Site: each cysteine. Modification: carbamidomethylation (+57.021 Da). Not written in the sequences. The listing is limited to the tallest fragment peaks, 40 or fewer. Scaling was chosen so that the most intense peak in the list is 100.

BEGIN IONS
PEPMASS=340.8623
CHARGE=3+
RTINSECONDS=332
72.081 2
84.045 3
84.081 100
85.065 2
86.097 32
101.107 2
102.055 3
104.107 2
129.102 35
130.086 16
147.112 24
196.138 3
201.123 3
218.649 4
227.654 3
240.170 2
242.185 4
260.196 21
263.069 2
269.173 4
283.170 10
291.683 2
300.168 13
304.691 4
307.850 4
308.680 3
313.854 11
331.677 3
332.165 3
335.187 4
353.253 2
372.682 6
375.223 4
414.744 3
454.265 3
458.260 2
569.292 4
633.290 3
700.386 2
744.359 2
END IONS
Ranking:
1. KKLEM[Oxidation]DLK [leaning]
2. KKM[Oxidation]EIDLK [doubtful]
Ion assignments for the first candidate:
84.045 imm. E-H2O
84.081 imm. K-NH3
86.097 imm. L/I
101.107 a1
102.055 imm. E
129.102 b2 2+
130.086 y1-NH3
147.112 y1
240.170 b2-NH3
242.185 y2-H2O
260.196 y2
263.069 int M[Oxidation]D
335.187 precursor-NH3 3+
353.253 b3-NH3
372.682 b6-NH3 2+
375.223 y3
458.260 y4-CH4SO
633.290 y5-H2O
700.386 y6-CH4SO
744.359 b6-NH3

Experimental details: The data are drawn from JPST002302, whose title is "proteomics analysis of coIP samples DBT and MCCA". Organism of origin: Mus musculus. Conditions of this sample: genotype: wild type; treatment: anti-MCCA antibody pull-down. The proteins underwent trypsin digestion. Tandem mass spectra were obtained on Q Exactive by means of HCD fragmentation.